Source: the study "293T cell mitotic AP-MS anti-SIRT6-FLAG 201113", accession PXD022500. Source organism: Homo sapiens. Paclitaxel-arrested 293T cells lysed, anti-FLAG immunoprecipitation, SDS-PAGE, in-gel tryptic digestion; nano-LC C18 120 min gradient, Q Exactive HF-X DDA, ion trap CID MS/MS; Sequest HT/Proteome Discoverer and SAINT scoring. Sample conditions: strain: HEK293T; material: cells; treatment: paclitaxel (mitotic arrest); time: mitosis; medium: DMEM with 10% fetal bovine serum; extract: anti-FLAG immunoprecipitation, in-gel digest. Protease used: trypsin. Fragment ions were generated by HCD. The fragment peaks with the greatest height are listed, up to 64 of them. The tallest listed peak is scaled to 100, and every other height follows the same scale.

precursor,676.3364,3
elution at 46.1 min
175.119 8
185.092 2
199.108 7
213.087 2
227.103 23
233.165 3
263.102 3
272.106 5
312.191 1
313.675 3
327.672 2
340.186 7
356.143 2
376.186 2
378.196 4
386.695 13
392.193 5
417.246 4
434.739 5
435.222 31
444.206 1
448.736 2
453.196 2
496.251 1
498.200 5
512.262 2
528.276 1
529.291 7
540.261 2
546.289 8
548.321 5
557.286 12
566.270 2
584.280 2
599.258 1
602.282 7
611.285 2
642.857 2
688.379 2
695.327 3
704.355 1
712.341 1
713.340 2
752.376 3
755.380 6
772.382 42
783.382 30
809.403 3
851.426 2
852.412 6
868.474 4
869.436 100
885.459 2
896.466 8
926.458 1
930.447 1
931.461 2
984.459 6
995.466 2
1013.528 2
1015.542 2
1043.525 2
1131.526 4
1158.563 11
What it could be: none found